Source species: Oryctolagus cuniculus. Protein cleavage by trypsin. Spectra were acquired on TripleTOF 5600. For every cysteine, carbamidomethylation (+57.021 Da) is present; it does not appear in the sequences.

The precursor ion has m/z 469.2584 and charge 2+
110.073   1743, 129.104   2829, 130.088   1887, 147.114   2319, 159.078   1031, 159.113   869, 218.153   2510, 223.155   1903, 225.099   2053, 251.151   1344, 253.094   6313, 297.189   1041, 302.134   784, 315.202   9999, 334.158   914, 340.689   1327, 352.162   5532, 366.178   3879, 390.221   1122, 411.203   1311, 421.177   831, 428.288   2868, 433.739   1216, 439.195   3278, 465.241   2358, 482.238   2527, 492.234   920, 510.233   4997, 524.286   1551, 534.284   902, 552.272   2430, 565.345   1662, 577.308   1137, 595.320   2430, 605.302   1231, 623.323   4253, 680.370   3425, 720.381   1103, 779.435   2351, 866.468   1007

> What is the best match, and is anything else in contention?
ASVDHIPAK, 99%

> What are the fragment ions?
ion	m/z
y1 +K	147.114
y2 +A	218.153
y3 +P	315.202
y4 +I	428.288
y5 +H	565.345
y6 +D	680.370
y6^2	340.689
y7 +V	779.435
y7^2	390.221
y8 +S	866.468
y8^2	433.739
b2 +AS	159.078
b5 +VDH	510.233
b6 +I	623.323
b7 +P	720.381
y1-H2O	129.104
y1-NH3	130.088
y3-H2O	297.189
b6-H2O	605.302
a5	482.238
a6	595.320
HI-CO internal	223.155
DH-CO internal	225.099
HI internal	251.151
DH internal	253.094
SVD internal	302.134
VDH internal	352.162
DHI internal	366.178
SVDH internal	439.195
immonium H	110.073

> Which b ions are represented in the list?
b2, b5, b6 and b7.